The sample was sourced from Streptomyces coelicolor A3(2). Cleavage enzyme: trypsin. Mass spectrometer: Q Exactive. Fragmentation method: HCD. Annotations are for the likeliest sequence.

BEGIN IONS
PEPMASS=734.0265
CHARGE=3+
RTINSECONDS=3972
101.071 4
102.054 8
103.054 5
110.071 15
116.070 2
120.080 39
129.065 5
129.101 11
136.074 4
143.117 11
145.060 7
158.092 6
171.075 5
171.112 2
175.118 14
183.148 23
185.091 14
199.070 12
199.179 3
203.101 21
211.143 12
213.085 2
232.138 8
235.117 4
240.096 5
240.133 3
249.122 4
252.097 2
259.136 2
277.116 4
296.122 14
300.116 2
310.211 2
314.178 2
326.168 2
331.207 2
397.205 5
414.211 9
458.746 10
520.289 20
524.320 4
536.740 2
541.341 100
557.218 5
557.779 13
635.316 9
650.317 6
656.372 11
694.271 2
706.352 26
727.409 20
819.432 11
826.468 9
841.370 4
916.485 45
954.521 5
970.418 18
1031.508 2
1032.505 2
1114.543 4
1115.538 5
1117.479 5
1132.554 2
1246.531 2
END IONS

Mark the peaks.
175.12	y1 +R
232.14	y2 +G
331.21	y3 +V
541.34	y5 +PL
656.37	y6 +D
727.41	y7 +A
826.47	y8 +V
954.52	y9 +Q
414.21	b3 +LYH
841.37	b7
970.42	b8 +E
1117.48	b9 +F
1246.53	b10 +E
158.09	y1-NH3
314.18	y3-NH3
524.32	y5-NH3
143.12	internal VA-CO
171.11	internal VA
183.15	internal PL-CO
185.09	internal PD-CO
211.14	internal PL
213.09	internal PD
235.12	internal HP
249.12	internal EF-CO
277.12	internal EF
310.21	internal PLV
326.17	internal DPL
397.21	internal ADPL
557.22	internal PDTNE
101.07	immonium Q
102.05	immonium E
110.07	immonium H
120.08	immonium F
136.07	immonium Y

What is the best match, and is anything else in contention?
1. LYHPDTNEFEQVADPLVGR: almost certain, 99%

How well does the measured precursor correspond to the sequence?
Calculated m/z: 734.0272; error: -0.9 ppm.

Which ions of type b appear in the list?
b3, b7, b8, b9 and b10.

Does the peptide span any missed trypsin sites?
No.